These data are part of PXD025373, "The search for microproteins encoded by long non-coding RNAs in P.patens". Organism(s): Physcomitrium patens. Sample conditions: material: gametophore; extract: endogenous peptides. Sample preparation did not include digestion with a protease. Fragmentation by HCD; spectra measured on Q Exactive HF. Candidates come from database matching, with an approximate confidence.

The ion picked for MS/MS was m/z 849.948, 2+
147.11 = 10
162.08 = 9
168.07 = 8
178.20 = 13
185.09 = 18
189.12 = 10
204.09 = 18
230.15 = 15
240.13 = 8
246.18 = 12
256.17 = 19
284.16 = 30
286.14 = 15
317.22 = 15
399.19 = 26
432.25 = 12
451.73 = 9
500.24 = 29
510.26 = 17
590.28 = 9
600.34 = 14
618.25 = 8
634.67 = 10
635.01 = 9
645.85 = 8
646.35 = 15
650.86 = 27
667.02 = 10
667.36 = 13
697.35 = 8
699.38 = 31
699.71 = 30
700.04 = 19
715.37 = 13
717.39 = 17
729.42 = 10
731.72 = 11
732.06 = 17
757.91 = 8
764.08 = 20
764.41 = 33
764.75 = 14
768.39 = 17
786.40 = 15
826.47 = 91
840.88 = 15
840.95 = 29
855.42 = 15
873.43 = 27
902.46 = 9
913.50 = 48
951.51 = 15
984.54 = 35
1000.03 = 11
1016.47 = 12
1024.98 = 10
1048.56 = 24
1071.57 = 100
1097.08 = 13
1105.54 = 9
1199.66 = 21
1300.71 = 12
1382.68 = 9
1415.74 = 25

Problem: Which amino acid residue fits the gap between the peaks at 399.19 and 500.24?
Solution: gap=101.05; residue=threonine (T); residue mass=101.05

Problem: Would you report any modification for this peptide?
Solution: Yes, this peptide carries acetylation on the N-terminus.

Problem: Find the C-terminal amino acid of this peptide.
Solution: K, lysine.

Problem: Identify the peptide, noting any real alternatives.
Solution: [+42.0106]-AAVDTKSASPPTVDAVK (99%)

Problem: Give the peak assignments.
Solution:
y1: 147.11
b2: 185.09
internal TK: 230.15
y2: 246.18
a3: 256.17
b3: 284.16
internal AVD: 286.14
y3: 317.22
b4: 399.19
y4: 432.25
b5: 500.24
internal PPTVD: 510.26
y12++: 600.34
y13++: 650.86
b7-H2O: 697.35
y14-H2O++: 699.38
b7: 715.37
y7: 729.42
y15++: 757.91
b8-H2O: 768.39
b8: 786.40
y8: 826.47
precursor-H2O++: 840.95
b9-H2O: 855.42
b9: 873.43
y9: 913.50
y10: 984.54
y11: 1071.57
y12: 1199.66
y13: 1300.71
b14: 1382.68
y14: 1415.74

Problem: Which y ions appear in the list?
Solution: y1, y2, y3, y4, y7, y8, y9, y10, y11, y12, y13, y14 and y15.

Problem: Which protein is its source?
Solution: Uncharacterized protein (LOC112289844, A9TYF2), residues 2 to 18.

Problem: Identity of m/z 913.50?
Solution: You are looking at y9 at m/z 913.50, which corresponds to the last 9 residues (SPPTVDAVK), charge 1+.